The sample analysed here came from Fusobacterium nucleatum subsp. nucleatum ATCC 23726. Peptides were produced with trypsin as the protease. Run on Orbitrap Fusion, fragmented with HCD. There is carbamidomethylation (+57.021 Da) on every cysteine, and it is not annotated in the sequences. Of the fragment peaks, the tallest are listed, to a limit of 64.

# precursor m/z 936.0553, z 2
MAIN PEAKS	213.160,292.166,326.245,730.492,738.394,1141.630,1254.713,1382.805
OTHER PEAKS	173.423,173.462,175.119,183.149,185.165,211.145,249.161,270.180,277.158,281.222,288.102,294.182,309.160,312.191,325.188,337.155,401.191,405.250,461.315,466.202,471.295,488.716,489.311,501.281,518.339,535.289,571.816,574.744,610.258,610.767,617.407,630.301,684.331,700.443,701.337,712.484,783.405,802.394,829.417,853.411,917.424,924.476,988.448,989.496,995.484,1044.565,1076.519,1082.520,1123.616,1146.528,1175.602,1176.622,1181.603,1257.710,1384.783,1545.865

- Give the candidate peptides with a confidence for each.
  VLIYKIPTNEELVIAR [0.99]

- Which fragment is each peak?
  175.119 = y(1), 183.149 = int. IP-CO, 185.165 = a(2), 211.145 = int. IP, 213.160 = b(2), 249.161 = int. IY-CO, 277.158 = int. IY, 292.166 = int. YK, 294.182 = int. IPT-H2O, 312.191 = int. IPT, 326.245 = b(3), 405.250 = int. IYK, 461.315 = a(4), 471.295 = b(4)-H2O, 489.311 = b(4), 518.339 = int. LIYK, 617.407 = b(5), 700.443 = y(6), 712.484 = b(6)-H2O, 730.492 = b(6), 1044.565 = y(9), 1123.616 = y(10)-H2O, 1141.630 = y(10), 1254.713 = y(11), 1382.805 = y(12), 1545.865 = y(13)

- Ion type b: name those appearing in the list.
  b2, b3, b4, b5 and b6.

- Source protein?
  Acetate kinase (ackA, Q8RED7), residues 376 to 391.